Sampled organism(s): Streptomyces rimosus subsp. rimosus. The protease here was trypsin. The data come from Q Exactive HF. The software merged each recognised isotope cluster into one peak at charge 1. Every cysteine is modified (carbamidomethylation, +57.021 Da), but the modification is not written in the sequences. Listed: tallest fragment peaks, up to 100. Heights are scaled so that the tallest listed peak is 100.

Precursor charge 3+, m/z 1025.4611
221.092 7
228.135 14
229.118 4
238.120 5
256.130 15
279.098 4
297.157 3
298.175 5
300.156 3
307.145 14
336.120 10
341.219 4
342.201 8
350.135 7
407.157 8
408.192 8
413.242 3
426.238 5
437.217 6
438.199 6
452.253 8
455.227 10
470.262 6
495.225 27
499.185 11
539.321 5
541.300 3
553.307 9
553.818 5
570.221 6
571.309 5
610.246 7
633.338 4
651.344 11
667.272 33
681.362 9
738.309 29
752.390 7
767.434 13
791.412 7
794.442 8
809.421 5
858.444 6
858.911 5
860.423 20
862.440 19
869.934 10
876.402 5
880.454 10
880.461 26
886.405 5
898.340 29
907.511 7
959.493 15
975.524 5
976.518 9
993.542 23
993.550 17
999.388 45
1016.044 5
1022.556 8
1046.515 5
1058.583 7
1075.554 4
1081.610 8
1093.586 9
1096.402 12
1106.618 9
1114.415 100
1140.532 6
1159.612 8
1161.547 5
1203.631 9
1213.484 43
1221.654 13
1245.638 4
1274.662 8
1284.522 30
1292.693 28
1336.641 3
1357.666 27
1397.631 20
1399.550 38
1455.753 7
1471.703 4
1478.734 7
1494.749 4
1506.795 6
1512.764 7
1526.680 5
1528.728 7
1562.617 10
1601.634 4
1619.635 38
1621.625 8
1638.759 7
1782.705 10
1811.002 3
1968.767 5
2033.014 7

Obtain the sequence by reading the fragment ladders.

Precursor record: m/z 1025.4611 | charge 3+ | neutral mass 3073.361 Da.

The y ladder begins at 19.018 (water plus a proton) and is read from the C-terminus:
y2 307.145: +288.127 = a mass that would fit C(+57.02) + K
y3 408.192: +101.047 = T
y4 495.225: +87.033 = S
y5 610.246: +115.021 = D
y6 667.272: +57.026 = G
y7 738.309: +71.037 = A
y8 898.340: +160.031 = C(+57.02)
y9 999.388: +101.048 = T
y10 1114.415: +115.027 = D
y11 1213.484: +99.069 = V
y12 1284.522: +71.038 = A
y13 1399.550: +115.028 = D
y14 1562.617: +163.067 = Y
y15 1619.635: +57.018 = G
y16 1782.705: +163.070 = Y
y? 1968.767: +186.062 = a mass that would fit W, or A + D, or E + G
MH+ exceeds the last y ion by 1105.60, corresponding to a gap of unknown composition

We read the b series from the N-terminus, starting from a proton (1.007):
b? 297.157: +296.150 = a gap of unknown composition
b? 455.227: +158.070 = a mass that would fit A + S, or G + T
b? 651.344: +196.117 = a mass that would fit P + V
b? 752.390: +101.046 = T
b? 809.421: +57.031 = G
b? 880.454: +71.033 = A
b? 993.542: +113.088 = L/I
b? 1106.618: +113.076 = L/I
b? 1221.654: +115.036 = D
b? 1292.693: +71.039 = A
b? 1455.753: +163.060 = Y
b? 1512.764: +57.011 = G

Putting the steps together: [296.150][158.070][196.117]TGALLDAYGYDAVDTCAGDST[288.127]. This is not a full sequence. L is written for L/I.

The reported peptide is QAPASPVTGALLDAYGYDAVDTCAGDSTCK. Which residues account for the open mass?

296.150: QAP, 296.148 by calculation
158.070: AS, 158.069 by calculation
196.117: PV, 196.121 by calculation
288.127: C[+57.0215]K, 288.126 by calculation
Peptide mass: 3073.364 Da (calculated).

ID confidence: near certain, 99%
Peak labels:
m/z 221.092: int(YG)
m/z 229.118: int(LD)
m/z 238.120: int(PAS-H2O)
m/z 256.130: int(PAS)
m/z 279.098: int(YD)
m/z 297.157: b3
m/z 298.175: int(PVT)
m/z 300.156: int(LDA)
m/z 307.145: y2
m/z 336.120: int(GYD)
m/z 342.201: int(LLD)
m/z 350.135: int(DAY)
m/z 407.157: int(DAYG)
m/z 408.192: y3
m/z 413.242: int(ALLD)
m/z 426.238: int(PVTGA)
m/z 437.217: b5-H2O
m/z 438.199: b5-NH3
m/z 452.253: int(PASPV)
m/z 455.227: b5
m/z 495.225: y4
m/z 499.185: int(YGYD)
m/z 539.321: int(PVTGAL)
m/z 610.246: y5
m/z 633.338: b7-H2O
m/z 651.344: b7
m/z 667.272: y6
m/z 738.309: y7
m/z 752.390: b8
m/z 791.412: b9-H2O
m/z 809.421: b9
m/z 862.440: b10-H2O
m/z 880.454: b10
m/z 898.340: y8
m/z 975.524: b11-H2O
m/z 976.518: b11-NH3
m/z 993.542: b11
m/z 999.388: y9
m/z 1096.402: y10-H2O
m/z 1106.618: b12
m/z 1114.415: y10
m/z 1203.631: b13-H2O
m/z 1213.484: y11
m/z 1221.654: b13
m/z 1274.662: b14-H2O
m/z 1284.522: y12
m/z 1292.693: b14
m/z 1399.550: y13
m/z 1455.753: b15
m/z 1494.749: b16-H2O
m/z 1512.764: b16
m/z 1562.617: y14
m/z 1601.634: y15-H2O
m/z 1619.635: y15
m/z 1782.705: y16
m/z 1968.767: y18